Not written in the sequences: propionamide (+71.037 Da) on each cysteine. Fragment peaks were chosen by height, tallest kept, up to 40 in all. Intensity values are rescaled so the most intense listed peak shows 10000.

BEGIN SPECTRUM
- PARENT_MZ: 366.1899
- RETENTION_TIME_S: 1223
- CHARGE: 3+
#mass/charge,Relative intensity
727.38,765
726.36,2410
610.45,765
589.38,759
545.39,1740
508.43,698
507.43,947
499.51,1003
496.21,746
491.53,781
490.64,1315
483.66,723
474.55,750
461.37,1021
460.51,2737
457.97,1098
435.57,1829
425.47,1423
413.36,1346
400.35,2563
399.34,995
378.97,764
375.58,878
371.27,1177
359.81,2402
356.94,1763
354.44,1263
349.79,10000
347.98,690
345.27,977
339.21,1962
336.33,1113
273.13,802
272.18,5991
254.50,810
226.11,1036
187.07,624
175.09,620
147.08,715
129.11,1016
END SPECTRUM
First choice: [-17.0265]-QADKYHVPR, probability 0.99
Modifications: cyclisation to pyroglutamate on the N-terminus
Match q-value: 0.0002
Precursor neutral mass: 1095.548 Da
Assignments: {"y2": 272.18, "y6++": 400.35, "b6": 726.36, "b7++": 413.36, "y3": 371.27, "y5++": 336.33, "y7++": 457.97, "b6 isotope": 727.38, "b5": 589.38, "y1": 175.09}

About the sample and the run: Experimental condition: run type: fraction series; organism: Methanosaeta and Candidatus Velamenicoccus archaeovorus (enrichment culture); material: cells; medium: methanogenic medium with limonene as carbon source; extract: 10 000 S pellet (10kS cells); fraction: gel slice 04. Protein cleavage by trypsin. The spectra come from LTQ Orbitrap Velos, and fragmentation was by CID. Fragment masses are of low resolution, good to about 0.5 m/z.